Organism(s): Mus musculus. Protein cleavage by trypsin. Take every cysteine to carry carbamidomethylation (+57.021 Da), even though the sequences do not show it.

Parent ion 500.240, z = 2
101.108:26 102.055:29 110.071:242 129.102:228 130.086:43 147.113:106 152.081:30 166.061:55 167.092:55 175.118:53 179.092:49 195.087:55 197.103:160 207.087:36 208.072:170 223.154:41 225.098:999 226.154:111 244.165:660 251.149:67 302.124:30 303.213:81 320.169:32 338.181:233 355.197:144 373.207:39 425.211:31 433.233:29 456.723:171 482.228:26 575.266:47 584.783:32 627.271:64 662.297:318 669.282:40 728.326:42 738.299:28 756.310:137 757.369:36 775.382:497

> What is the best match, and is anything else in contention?
SHLSSDEPK
Chance of being right: 99%

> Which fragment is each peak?
b2 = 225.098, y2 = 244.165, y7 = 775.382, y6 = 662.297, imm. H = 110.071, b3 = 338.181, y1-H2O = 129.102, y8 2+ = 456.723, a2 = 197.103, y3-H2O = 355.197, b7 = 756.310, y2-H2O = 226.154, y1 = 147.113, HL internal = 251.149, b6 = 627.271, y5 = 575.266, y1-NH3 = 130.086, HL-CO internal = 223.154, y3 = 373.207, b2-H2O = 207.087, y7-H2O = 757.369, b3-H2O = 320.169, b4 = 425.211, imm. E = 102.055, b7-H2O = 738.299, imm. K = 101.108

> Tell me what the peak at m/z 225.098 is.
At m/z 225.098 the ion is b2, which denotes the first 2 residues (SH), charge 1+.

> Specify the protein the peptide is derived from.
Excitatory amino acid transporter 2 (Slc1a2, P43006), residues 21 to 29.